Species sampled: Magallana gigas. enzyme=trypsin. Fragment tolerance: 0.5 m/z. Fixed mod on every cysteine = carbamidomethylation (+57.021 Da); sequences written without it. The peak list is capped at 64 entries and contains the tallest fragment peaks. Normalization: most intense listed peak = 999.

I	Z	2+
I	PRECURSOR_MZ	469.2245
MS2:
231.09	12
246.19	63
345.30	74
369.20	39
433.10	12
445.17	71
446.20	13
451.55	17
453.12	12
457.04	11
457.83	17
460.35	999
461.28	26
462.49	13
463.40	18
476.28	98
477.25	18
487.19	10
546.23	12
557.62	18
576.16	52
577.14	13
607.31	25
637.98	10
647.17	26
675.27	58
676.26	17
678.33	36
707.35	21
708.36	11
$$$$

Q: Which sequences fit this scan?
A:
#1 QMAMMVAR (firm)

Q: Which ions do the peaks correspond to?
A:
m/z 246.19: y2
m/z 345.30: y3
m/z 445.17: b4-NH3
m/z 446.20: b4-NH3 isotope
m/z 460.35: parent-H2O++
m/z 476.28: y4
m/z 477.25: y4 isotope
m/z 576.16: b5-NH3
m/z 577.14: b5-NH3 isotope
m/z 607.31: y5
m/z 675.27: b6-NH3
m/z 676.26: b6-NH3 isotope
m/z 678.33: y6

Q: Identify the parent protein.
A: ribonuclease H (CGI_10021260, K1RAT8), residues 42 to 49 (not unique: other genes encoding it, 2).